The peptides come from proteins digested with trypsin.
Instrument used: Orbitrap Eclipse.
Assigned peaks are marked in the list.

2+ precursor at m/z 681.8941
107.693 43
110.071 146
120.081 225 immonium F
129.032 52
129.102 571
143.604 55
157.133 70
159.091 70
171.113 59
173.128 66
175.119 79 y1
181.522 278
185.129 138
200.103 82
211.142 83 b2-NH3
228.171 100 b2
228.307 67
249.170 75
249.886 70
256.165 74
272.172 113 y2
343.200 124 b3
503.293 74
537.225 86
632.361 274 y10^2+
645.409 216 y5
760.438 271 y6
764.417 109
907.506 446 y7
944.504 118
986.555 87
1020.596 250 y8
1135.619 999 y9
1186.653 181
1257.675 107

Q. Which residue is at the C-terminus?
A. R, that is, arginine.

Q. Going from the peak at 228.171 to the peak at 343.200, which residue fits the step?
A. Subtraction gives 115.029, which matches the residue mass of aspartate (D) (115.027).

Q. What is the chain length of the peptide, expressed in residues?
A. Length: 11 residues.

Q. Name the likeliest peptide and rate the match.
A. VKDLFDFILPR - high

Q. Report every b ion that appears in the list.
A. b2 and b3.

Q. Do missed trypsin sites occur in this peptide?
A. 1 left uncut: after K2.